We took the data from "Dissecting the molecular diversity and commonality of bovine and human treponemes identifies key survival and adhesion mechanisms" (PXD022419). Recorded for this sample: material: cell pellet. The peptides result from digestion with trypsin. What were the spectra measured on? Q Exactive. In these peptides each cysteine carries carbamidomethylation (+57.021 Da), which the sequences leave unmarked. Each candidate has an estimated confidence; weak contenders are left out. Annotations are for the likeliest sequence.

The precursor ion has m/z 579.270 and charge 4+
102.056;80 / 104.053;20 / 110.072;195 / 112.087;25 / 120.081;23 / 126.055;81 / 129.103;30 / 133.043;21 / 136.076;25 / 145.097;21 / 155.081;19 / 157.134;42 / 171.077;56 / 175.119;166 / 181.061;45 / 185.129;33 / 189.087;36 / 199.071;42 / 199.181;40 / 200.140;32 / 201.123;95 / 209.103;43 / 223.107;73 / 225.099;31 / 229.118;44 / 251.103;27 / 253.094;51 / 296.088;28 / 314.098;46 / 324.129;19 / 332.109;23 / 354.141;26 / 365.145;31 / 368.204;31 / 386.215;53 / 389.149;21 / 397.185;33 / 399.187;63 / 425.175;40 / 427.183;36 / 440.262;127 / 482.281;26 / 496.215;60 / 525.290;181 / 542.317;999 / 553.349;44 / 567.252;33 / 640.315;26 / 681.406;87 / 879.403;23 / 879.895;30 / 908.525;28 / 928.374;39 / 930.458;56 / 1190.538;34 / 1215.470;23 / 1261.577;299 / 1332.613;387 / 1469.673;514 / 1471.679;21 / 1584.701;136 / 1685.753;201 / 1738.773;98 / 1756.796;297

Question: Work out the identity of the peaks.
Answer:
a_1: 102.056
immonium M: 104.053
immonium H: 110.072
immonium R-NH3: 112.087
immonium C(cam): 133.043
int. IA-CO: 157.134
y_1: 175.119
int. IA: 185.129
a_2: 189.087
b_2-H2O: 199.071
int. DL-CO: 201.123
int. HA: 209.103
int. DH-CO: 225.099
int. DL: 229.118
int. DH: 253.094
b_3-H2O: 314.098
int. DHA: 324.129
b_3: 332.109
int. TDH: 354.141
int. PNR: 368.204
int. CID: 389.149
int. ATDH: 425.175
b_4-H2O: 427.183
y_4-NH3: 525.290
y_4: 542.317
y_5-NH3: 640.315
y_7: 930.458
y_9: 1190.538
y_10: 1261.577
y_11: 1332.613
y_12: 1469.673
y_13: 1584.701
y_14: 1685.753
y_15-H2O: 1738.773
y_15: 1756.796

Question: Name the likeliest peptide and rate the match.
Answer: ESDLIATDHAAMECIDPNRR
Reliability: 99%
Likely also present: SYNIQLPPAR [z=2] - b_2 251.103, b_3 365.145, y_4 440.262, y_5 553.349, y_6 681.406